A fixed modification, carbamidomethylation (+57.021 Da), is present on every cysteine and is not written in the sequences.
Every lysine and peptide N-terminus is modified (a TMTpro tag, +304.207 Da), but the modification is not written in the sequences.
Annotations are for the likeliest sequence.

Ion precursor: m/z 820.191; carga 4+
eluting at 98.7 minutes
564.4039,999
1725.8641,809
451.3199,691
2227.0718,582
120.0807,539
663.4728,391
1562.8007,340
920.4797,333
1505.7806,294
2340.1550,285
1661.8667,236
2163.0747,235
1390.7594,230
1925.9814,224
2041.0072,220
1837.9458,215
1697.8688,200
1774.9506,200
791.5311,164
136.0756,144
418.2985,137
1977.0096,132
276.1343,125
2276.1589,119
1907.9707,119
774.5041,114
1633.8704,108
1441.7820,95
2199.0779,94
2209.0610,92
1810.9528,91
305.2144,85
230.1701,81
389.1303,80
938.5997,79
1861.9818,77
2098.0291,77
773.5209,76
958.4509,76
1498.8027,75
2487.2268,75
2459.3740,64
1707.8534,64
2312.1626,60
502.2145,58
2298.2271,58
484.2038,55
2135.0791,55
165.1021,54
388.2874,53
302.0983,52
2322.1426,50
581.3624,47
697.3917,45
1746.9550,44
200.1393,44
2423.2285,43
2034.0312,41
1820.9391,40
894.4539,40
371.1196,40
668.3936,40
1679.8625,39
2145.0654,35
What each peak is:
- y1, 451.3199
- y2, 564.4039
- y3, 663.4728
- y4, 791.5311
- y5, 938.5997
- b1, 418.2985
- b2, 581.3624
- b5, 958.4509
- b6, 1390.7594
- b7, 1505.7806
- b8, 1562.8007
- b9, 1725.8641
- b11, 1925.9814
- b12, 2041.0072
- b13, 2098.0291
- b14, 2227.0718
- b15, 2340.1550
- b16, 2487.2268
- y4-H2O, 773.5209
- y4-NH3, 774.5041
- b5-CH4SO, 894.4539
- b7-CH4SO, 1441.7820
- b8-CH4SO, 1498.8027
- b9-CH4SO, 1661.8667
- b9-H2O, 1707.8534
- b10-CH4SO, 1774.9506
- b10-H2O, 1820.9391
- b11-CH4SO, 1861.9818
- b11-H2O, 1907.9707
- b12-CH4SO, 1977.0096
- b13-CH4SO, 2034.0312
- b14-CH4SO, 2163.0747
- b14-H2O, 2209.0610
- b15-CH4SO, 2276.1589
- b15-H2O, 2322.1426
- b16-CH4SO, 2423.2285
- a3, 668.3936
- a9, 1697.8688
- a14, 2199.0779
- a15, 2312.1626
- int. FQ, 276.1343
- int. N[Deamidated]GE, 302.0983
- int. SN[Deamidated]GE, 389.1303
- immonium F, 120.0807
- immonium Y, 136.0756
- tag ion, 305.2144
Call: IYDM[Oxidation]DKDGYISN[Deamidated]GELFQVLK, very likely, 95%
Mods: oxidation on M4 and deamidation on N12
Molecular formula: C130[13C]21H236N26[15N]6O45S
Calculated mass: 3276.7410 Da
Bond coverage: 16 of 19
Neutral mass: 3276.735 Da

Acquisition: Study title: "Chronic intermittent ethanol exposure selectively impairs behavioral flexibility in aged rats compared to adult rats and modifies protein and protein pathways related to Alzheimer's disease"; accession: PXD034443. The sample was prepared from Rattus norvegicus. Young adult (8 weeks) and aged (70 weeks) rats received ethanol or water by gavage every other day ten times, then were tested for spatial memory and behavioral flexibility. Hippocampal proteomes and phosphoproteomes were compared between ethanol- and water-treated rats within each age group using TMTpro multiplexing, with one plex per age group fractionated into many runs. Recorded for this sample: material: hippocampus; time: young adult (8 weeks old at start); tmt mix: ethanol gavage and water gavage rats; fraction: 4. Enzyme used for proteolysis: trypsin. Instrument | Q Exactive HF.